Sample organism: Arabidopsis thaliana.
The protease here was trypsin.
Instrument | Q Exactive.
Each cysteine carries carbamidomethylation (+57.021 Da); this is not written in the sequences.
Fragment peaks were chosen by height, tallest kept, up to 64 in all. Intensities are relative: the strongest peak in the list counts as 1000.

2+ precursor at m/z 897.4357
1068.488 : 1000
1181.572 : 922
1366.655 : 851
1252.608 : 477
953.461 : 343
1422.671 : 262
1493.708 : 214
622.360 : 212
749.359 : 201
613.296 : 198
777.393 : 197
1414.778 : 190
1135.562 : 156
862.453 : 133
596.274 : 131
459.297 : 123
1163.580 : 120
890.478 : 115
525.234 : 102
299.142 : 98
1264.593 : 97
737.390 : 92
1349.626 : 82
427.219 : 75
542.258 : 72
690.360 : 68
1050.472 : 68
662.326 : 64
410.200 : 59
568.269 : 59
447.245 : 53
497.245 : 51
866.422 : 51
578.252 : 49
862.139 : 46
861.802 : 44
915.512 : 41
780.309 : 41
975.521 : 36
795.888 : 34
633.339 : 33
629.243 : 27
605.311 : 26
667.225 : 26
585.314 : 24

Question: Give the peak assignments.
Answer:
459.297 → y5
622.360 → y6
737.390 → y7
866.422 → y8
953.461 → y9
1068.488 → y10
1181.572 → y11
1252.608 → y12
1366.655 → y13
542.258 → b5
613.296 → b6
1050.472 → y10-H2O
1349.626 → y13-NH3
795.888 → y15-NH3 2+
410.200 → b4-H2O
525.234 → b5-NH3
596.274 → b6-NH3

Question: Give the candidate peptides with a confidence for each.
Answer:
- ADLQNAIDSEDYGLAAK, near certain, 99%

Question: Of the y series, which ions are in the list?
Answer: y5, y6, y7, y8, y9, y10, y11, y12 and y13.

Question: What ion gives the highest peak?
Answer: Peak at m/z 1068.488, assigned y10: the last 10 residues (DSEDYGLAAK), charge 1+.

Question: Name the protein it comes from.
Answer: Clp protease adapter protein ClpF, chloroplastic (CLPF, Q67Y99), residues 161 to 177 (shared; other genes: 5).

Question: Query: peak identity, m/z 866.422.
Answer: The signal at m/z 866.422 is annotated y8: the last 8 residues (EDYGLAAK), charge 1+.